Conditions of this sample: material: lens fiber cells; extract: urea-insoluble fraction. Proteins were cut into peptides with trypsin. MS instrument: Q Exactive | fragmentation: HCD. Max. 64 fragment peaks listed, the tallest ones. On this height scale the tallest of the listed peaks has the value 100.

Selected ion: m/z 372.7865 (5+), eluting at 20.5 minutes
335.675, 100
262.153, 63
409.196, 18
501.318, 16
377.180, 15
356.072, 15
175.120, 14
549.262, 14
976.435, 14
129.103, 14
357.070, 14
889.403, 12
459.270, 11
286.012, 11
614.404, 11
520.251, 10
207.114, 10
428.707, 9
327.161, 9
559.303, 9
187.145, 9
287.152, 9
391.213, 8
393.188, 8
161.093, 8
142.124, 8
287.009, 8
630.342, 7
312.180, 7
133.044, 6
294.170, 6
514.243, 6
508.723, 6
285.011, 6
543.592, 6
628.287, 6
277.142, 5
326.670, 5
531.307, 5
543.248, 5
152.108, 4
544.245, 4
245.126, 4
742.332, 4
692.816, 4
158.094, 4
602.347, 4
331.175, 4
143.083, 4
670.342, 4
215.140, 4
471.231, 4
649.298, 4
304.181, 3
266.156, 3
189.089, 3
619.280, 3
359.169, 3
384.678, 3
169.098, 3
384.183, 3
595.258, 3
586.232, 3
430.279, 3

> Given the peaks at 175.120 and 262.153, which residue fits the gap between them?
Gap: 87.033 | Match: serine (S) | Residue mass: 87.032

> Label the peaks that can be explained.
175.120: y(1)+, 262.153: y(2)+, 377.180: y(3)+, 670.342: y(5)+, 335.675: y(5)++, 393.188: y(6)++, 428.707: y(7)++, 508.723: y(8)++, 544.245: y(9)++, 628.287: y(11)++, 471.231: y(12)+++, 520.251: y(13)+++, 549.262: y(14)+++, 215.140: b(2)+, 158.094: y(1)-NH3+, 245.126: y(2)-NH3+, 359.169: y(3)-H2O+, 326.670: y(5)-H2O++, 327.161: y(5)-NH3++, 384.183: y(6)-H2O++, 384.678: y(6)-NH3++, 619.280: y(11)-H2O++, 294.170: b(5)-H2O++, 187.145: a(2)+, 143.083: AA internal, 161.093: TS-CO internal, 169.098: PA internal, 189.089: TS internal, 304.181: FR internal, 391.213: SFR internal, 409.196: N[Deamidated]HR internal, 586.232: PAAC[Carbamidomethyl]AN[Deamidated] internal, 133.044: C(cam) immonium

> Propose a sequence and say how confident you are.
LTSFRPAAC[Carbamidomethyl]AN[Deamidated]HRDSR
Estimated probability: 0.99
Not ruled out: n/a

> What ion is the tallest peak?
The peak at m/z 335.675 belongs to y(5)++, i.e. the last 5 residues (HRDSR), charge 2+.

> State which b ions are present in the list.
b2.

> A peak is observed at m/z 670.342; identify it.
Identity of m/z 670.342: y(5)+ - the last 5 residues (HRDSR), charge 1+.

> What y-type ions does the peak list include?
y1, y2, y3, y5, y6, y7, y8, y9, y11, y12, y13 and y14.